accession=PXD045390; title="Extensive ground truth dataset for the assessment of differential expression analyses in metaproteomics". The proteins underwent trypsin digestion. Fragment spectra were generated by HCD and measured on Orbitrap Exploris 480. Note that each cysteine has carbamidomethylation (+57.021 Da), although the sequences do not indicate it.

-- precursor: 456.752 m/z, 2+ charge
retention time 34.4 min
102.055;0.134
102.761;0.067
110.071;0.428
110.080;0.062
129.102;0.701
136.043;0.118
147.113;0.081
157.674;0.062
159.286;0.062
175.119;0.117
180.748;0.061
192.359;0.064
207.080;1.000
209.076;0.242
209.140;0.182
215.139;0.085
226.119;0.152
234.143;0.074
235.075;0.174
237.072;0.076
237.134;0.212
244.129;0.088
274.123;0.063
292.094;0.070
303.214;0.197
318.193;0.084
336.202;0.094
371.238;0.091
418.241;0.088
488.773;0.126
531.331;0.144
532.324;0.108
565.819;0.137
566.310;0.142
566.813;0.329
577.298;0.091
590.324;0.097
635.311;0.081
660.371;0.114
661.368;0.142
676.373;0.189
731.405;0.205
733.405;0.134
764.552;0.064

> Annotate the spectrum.
147.113 y1 +K
234.143 y2 +S
577.298 y5 +PVM[Oxidation]
676.373 y6 +V
237.134 b2 +HV
336.202 b3 +V
532.324 b5 +PV
129.102 y1-H2O
318.193 b3-H2O
209.140 a2
110.071 immonium H

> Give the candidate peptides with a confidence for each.
HVVPVM[Oxidation]SK (99%)